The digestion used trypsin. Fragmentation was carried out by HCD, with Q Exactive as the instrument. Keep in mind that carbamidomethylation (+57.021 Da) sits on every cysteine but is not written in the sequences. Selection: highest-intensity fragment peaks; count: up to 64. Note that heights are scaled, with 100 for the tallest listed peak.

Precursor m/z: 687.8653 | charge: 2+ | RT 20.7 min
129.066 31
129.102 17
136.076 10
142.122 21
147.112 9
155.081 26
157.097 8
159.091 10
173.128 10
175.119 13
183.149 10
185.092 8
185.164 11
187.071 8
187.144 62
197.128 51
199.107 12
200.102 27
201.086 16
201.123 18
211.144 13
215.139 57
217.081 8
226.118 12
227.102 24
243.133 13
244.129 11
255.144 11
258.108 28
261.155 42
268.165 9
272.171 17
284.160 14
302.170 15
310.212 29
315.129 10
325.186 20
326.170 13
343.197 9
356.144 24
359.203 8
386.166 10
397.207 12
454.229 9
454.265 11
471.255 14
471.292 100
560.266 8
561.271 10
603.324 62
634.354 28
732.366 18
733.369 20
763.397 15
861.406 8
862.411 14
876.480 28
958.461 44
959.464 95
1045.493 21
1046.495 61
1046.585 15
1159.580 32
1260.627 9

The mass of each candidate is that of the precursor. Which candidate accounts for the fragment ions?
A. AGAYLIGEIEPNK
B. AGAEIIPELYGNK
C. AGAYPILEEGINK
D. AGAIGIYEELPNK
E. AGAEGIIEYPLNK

AGAEGIIEYPLNK, choice E.

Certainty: confident, 99%
Peak labels: 129.066 [b2], 129.102 [y1-H2O], 136.076 [immonium Y], 147.112 [y1], 200.102 [b3], 244.129 [y2-NH3], 258.108 [int. GAE], 261.155 [y2], 315.129 [int. GAEG], 325.186 [int. PLN], 386.166 [b5], 454.265 [y4-NH3], 471.292 [y4], 634.354 [y5], 763.397 [y6], 876.480 [y7], 1046.585 [y9]
Apparently also in the isolation window: ITISPEEPFSPR (2+, m/z 686.86): 175.119 [y1], 215.139 [b2], 272.171 [y2], 359.203 [y3], 603.324 [y5], 732.366 [y6], 861.406 [y7], 958.461 [y8], 1045.493 [y9]